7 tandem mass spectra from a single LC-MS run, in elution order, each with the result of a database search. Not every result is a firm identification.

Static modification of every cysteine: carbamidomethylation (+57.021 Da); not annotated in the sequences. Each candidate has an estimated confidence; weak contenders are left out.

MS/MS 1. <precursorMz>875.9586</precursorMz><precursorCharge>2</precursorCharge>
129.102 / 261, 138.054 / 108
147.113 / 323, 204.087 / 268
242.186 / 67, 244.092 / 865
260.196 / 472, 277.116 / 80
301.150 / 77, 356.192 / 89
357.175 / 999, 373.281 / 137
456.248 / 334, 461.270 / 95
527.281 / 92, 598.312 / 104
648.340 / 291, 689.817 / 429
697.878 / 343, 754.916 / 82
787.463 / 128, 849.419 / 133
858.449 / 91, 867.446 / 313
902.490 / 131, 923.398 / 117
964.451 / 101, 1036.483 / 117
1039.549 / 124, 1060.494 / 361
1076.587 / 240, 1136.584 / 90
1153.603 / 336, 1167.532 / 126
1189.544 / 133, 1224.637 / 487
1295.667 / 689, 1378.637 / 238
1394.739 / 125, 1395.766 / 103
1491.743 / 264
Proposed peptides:
#1 DQLVAANHDQSQAILK: near certain, 99%
Protein match: Spectrin alpha chain (NEZAVI_LOCUS11186, A0A9P0HHY6) | Location: 1988-2003 | Organism: Nezara viridula
Identified fragments: 147.113 (y1 +K), 260.196 (y2 +L), 373.281 (y3 +I), 787.463 (y7), 902.490 (y8 +D), 1039.549 (y9 +H), 1153.603 (y10 +N), 1224.637 (y11 +A), 1295.667 (y12 +A), 648.340 (y12²⁺), 1394.739 (y13 +V), 697.878 (y13²⁺), 244.092 (b2 +DQ), 357.175 (b3 +L), 456.248 (b4 +V), 527.281 (b5 +A), 598.312 (b6 +A), 849.419 (b8 +NH), 964.451 (b9 +D), 1378.637 (b13), 689.817 (b13²⁺), 1491.743 (b14 +I), 129.102 (y1-H2O), 242.186 (y2-H2O), 1136.584 (y10-NH3), 867.446 (precursor-NH3²⁺), 356.192 (internal-VAAN)

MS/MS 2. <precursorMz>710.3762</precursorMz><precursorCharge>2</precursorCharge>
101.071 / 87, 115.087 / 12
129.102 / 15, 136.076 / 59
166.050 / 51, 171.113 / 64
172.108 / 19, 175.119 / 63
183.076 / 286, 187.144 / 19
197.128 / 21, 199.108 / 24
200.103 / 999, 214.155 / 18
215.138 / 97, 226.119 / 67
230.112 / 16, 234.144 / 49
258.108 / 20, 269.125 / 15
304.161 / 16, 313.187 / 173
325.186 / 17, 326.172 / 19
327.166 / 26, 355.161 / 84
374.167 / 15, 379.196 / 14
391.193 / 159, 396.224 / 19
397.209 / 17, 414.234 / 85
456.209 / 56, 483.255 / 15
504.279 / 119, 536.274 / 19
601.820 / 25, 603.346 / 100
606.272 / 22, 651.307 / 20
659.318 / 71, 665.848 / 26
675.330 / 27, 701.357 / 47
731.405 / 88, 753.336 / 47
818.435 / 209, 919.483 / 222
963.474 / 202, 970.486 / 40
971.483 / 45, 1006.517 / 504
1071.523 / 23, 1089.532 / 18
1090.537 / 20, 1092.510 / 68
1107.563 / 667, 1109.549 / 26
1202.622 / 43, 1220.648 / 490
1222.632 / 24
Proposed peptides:
#1 AQLTSTSQVLSER: near certain, 99%
Protein match: E3 UFM1-protein ligase 1 homolog (NEZAVI_LOCUS2250, A0A9P0H1A9) | Location: 19-31 | Organism: Nezara viridula
Identified fragments: 175.119 (y1 +R), 304.161 (y2 +E), 391.193 (y3 +S), 504.279 (y4 +L), 603.346 (y5 +V), 731.405 (y6 +Q), 818.435 (y7 +S), 919.483 (y8 +T), 1006.517 (y9 +S), 1107.563 (y10 +T), 1220.648 (y11 +L), 200.103 (b2 +AQ), 313.187 (b3 +L), 414.234 (b4 +T), 374.167 (y3-NH3), 1090.537 (y10-NH3), 601.820 (y11-H2O²⁺), 665.848 (y12-H2O²⁺), 183.076 (b2-NH3), 396.224 (b4-H2O), 397.209 (b4-NH3), 483.255 (b5-H2O), 172.108 (a2), 187.144 (internal-LT-CO), 197.128 (internal-LT-H2O), 215.138 (internal-LT), 101.071 (immonium Q)

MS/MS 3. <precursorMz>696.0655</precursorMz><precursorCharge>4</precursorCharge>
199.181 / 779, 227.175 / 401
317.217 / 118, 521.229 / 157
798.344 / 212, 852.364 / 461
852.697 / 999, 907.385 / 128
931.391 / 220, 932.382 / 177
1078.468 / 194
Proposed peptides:
#1 ILYDNSGRPSGEADVEFSCHDDAVK: toss-up, 60%
Identified fragments: 317.217 (y3 +AVK), 931.391 (y8), 1078.468 (y9 +F), 852.364 (y23³⁺), 227.175 (b2 +IL), 199.181 (a2), 852.697 (y23³⁺ M+1)

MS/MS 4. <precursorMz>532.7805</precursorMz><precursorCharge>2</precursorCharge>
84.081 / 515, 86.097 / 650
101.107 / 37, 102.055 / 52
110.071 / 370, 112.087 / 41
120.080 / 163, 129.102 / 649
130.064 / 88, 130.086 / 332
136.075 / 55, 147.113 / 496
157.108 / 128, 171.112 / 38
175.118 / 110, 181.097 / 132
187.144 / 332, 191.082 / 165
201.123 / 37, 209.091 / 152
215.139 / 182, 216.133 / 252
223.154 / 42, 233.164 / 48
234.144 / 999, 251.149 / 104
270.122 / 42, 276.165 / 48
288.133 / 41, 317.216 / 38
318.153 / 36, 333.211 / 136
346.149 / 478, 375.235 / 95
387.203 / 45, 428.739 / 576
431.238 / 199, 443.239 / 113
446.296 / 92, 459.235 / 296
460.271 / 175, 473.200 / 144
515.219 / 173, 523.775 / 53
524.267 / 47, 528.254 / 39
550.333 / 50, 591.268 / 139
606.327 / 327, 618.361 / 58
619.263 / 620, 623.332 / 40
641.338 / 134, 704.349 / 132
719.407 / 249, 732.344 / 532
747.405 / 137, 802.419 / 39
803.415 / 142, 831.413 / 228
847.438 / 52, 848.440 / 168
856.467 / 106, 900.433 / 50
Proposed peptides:
#1 [Gln->pyro-Glu]-QPHLCLVSK: near certain, 99%
Protein match: Small ribosomal subunit protein uS17 (NEZAVI_LOCUS770, A0A9P0E3H3) | Location: 12-20 | Organism: Nezara viridula
Identified fragments: 147.113 (y1 +K), 234.144 (y2 +S), 333.211 (y3 +V), 446.296 (y4 +L), 606.327 (y5 +C), 719.407 (y6 +L), 856.467 (y7 +H), 428.739 (y7²⁺), 209.091 (b2 +[Gln->pyro-Glu]-QP), 346.149 (b3 +H), 459.235 (b4 +L), 619.263 (b5 +C), 732.344 (b6 +L), 831.413 (b7 +V), 129.102 (y1-H2O), 130.086 (y1-NH3), 216.133 (y2-H2O), 215.139 (y4-NH3²⁺), 191.082 (b2-H2O), 900.433 (b8-H2O), 181.097 (a2), 318.153 (a3), 431.238 (a4), 591.268 (a5), 704.349 (a6), 803.415 (a7), 523.775 (precursor-H2O²⁺), 524.267 (precursor-NH3²⁺), 223.154 (internal-HL-CO), 251.149 (internal-HL), 387.203 (internal-LCL), 84.081 (immonium K-NH3), 86.097 (immonium L/I), 101.107 (immonium K), 110.071 (immonium H)

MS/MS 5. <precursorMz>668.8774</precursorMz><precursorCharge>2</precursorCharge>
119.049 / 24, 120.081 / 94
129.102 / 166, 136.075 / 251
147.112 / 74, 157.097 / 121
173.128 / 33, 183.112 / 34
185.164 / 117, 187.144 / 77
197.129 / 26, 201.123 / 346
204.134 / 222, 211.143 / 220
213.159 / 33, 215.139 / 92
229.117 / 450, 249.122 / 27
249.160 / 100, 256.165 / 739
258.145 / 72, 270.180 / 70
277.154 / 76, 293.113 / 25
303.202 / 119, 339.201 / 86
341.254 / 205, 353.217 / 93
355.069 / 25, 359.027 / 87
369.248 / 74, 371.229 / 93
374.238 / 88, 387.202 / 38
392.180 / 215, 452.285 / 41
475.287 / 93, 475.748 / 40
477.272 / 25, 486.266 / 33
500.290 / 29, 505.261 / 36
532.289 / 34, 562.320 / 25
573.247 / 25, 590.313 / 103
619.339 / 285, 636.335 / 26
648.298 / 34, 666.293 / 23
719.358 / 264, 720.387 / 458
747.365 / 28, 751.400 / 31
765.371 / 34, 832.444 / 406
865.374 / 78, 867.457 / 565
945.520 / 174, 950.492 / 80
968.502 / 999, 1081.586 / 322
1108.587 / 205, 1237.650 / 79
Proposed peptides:
#1 VGVITFTGSTAVGK: near certain, 99%
Protein match: Aldehyde dehydrogenase domain-containing protein (NEZAVI_LOCUS4236, A0A9P0EGN5) | Location: 249-262 | Organism: Nezara viridula
Identified fragments: 147.112 (y1 +K), 204.134 (y2 +G), 303.202 (y3 +V), 374.238 (y4 +A), 475.287 (y5 +T), 562.320 (y6 +S), 619.339 (y7 +G), 720.387 (y8 +T), 867.457 (y9 +F), 968.502 (y10 +T), 1081.586 (y11 +I), 157.097 (b2 +VG), 256.165 (b3 +V), 369.248 (b4 +I), 950.492 (y10-H2O), 475.748 (y10-H2O²⁺), 532.289 (y11-H2O²⁺), 452.285 (b5-H2O), 129.102 (a2), 341.254 (a4), 185.164 (internal-VI-CO), 187.144 (internal-IT-CO), 197.129 (internal-IT-H2O), 213.159 (internal-VI), 215.139 (internal-IT), 249.122 (internal-TF), 270.180 (internal-GVI), 371.229 (internal-GVIT), 120.081 (immonium F)

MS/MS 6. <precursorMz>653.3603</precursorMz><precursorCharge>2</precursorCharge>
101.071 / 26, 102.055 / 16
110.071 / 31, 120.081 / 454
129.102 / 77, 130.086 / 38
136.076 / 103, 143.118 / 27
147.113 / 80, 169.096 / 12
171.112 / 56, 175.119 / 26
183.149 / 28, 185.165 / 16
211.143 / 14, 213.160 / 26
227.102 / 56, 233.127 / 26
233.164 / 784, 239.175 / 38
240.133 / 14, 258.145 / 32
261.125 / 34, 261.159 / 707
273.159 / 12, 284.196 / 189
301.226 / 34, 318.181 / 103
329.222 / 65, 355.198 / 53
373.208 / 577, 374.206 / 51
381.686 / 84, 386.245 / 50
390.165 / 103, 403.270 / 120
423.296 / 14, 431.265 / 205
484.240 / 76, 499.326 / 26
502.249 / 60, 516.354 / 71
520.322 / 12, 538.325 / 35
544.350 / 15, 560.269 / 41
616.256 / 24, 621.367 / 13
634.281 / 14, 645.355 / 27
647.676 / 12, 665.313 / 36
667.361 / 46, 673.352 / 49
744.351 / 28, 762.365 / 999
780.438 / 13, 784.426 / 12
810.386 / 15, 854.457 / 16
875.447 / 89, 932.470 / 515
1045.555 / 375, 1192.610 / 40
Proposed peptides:
#1 LFIGLPYEPEK: near certain, 99%
Protein match: 5'-nucleotidase (NEZAVI_LOCUS8463, A0A9P0MIT2) | Location: 118-128 | Organism: Nezara viridula
Identified fragments: 147.113 (y1 +K), 373.208 (y3 +PE), 502.249 (y4 +E), 665.313 (y5 +Y), 762.365 (y6 +P), 381.686 (y6²⁺), 875.447 (y7 +L), 932.470 (y8 +G), 1045.555 (y9 +I), 261.159 (b2 +LF), 431.265 (b4 +IG), 544.350 (b5 +L), 129.102 (y1-H2O), 130.086 (y1-NH3), 258.145 (y2-H2O), 355.198 (y3-H2O), 484.240 (y4-H2O), 744.351 (y6-H2O), 233.164 (a2), 403.270 (a4), 516.354 (a5), 143.118 (internal-IG-CO), 171.112 (internal-IG), 183.149 (internal-LP-CO), 211.143 (internal-LP), 227.102 (internal-EP), 284.196 (internal-IGL), 318.181 (internal-FIG), 374.206 (internal-LPY), 390.165 (internal-PYE), 616.256 (internal-PYEPE), 102.055 (immonium E), 120.081 (immonium F), 136.076 (immonium Y)

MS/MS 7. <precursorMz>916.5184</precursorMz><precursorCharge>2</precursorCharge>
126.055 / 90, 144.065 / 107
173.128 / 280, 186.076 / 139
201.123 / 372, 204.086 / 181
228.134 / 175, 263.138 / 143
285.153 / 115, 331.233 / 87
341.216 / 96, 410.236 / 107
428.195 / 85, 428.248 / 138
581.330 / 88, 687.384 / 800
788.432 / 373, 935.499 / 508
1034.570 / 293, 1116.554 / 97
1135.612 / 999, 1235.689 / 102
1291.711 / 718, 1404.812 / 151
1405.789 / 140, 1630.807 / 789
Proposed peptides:
#1 SILNLGVTVFTPCVALK: near certain, 99%
Protein match: Uncharacterized protein (NEZAVI_LOCUS6817, A0A9P0H7F7) | Location: 133-149 | Organism: Nezara viridula
Identified fragments: 331.233 (y3 +ALK), 687.384 (y6 +PCV), 788.432 (y7 +T), 935.499 (y8 +F), 1034.570 (y9 +V), 1135.612 (y10 +T), 1291.711 (y12 +GV), 201.123 (b2 +SI), 428.248 (b4 +LN), 410.236 (b4-H2O), 581.330 (b6-NH3), 173.128 (a2), 228.134 (internal-LN), 285.153 (internal-NLG), 341.216 (internal-ILN), 428.195 (internal-PCVA)

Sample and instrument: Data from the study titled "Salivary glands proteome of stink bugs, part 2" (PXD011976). Material from Nezara viridula was analysed. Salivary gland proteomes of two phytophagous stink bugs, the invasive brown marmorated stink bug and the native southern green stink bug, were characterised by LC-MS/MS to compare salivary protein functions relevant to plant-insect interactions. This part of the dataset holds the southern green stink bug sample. Recorded for this sample: material: salivary glands; sex and stage: mature female; extract: soluble protein extract, trypsin digest. The protease used was trypsin. Instrument of acquisition: Q Exactive Plus.